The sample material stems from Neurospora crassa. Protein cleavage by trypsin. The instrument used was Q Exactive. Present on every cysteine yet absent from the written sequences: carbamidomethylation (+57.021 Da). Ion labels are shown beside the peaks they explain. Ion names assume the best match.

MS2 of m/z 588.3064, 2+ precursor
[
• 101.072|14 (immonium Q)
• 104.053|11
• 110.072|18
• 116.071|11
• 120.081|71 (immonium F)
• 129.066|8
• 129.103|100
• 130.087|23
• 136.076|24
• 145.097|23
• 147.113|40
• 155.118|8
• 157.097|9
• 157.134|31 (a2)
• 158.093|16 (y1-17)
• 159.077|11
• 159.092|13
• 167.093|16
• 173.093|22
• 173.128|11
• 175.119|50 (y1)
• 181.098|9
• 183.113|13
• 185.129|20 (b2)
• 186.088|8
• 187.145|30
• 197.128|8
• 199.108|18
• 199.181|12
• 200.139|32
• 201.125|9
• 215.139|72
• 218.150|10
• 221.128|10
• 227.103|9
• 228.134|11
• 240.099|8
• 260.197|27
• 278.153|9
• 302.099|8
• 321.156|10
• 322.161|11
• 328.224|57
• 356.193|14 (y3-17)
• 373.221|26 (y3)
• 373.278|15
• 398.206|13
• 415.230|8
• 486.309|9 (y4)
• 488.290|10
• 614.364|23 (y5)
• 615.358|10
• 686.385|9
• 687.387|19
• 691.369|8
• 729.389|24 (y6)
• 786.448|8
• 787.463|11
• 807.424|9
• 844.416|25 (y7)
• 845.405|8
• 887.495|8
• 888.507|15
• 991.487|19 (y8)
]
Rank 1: LAFDDQLPTR
Conf.: 0.99
Other contenders: none in contention
Modified residues: none
Calculated monoisotopic mass: 1174.5982 Da
Precursor error: +0.0 ppm
Matched intensity: 28%
Bonds covered: 7 of 9
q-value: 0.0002
Protein's organism: Neurospora crassa
Order taken from the database: L1-A2, P8-T9